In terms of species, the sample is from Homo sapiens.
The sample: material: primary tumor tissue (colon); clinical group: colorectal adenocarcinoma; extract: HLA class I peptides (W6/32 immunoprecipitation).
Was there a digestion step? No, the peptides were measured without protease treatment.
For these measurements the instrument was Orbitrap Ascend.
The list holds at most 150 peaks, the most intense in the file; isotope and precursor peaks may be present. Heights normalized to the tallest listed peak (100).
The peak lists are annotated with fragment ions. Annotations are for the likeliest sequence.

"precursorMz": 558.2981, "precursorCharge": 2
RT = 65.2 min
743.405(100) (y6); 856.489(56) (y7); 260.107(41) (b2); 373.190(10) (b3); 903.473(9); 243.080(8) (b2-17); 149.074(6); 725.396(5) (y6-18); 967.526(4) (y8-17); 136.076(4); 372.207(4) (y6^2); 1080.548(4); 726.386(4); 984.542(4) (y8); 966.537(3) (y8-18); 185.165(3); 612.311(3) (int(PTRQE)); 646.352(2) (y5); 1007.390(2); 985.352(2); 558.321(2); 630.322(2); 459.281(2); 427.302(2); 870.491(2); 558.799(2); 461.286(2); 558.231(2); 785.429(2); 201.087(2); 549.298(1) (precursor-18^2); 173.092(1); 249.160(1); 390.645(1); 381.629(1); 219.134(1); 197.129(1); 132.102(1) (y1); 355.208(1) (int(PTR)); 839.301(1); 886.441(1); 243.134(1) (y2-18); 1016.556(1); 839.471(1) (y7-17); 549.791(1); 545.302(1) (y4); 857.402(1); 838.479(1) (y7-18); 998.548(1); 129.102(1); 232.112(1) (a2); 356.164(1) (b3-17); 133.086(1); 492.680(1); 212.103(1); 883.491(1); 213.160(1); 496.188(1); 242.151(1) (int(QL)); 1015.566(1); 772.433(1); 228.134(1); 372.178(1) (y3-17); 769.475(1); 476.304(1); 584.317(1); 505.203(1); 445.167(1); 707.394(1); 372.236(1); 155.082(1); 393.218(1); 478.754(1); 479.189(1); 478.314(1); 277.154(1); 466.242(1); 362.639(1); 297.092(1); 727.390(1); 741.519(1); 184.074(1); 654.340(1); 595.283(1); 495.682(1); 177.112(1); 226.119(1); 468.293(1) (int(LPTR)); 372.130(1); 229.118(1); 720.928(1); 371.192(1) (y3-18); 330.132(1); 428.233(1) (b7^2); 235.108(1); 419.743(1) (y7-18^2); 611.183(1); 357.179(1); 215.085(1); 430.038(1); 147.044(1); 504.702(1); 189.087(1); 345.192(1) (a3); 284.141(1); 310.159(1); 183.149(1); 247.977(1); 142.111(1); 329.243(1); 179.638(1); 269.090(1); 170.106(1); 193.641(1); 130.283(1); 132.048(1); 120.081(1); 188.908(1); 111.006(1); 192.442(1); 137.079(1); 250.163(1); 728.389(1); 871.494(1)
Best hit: MQLPTRQEI - 99%
Molecular formula: C47H82N14O15S; Calculated monoisotopic mass: 1114.5805 Da; Precursor error: +1.0 ppm; Matched intensity: 72%; Bonds covered: 7 of 8; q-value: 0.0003; Species: Homo sapiens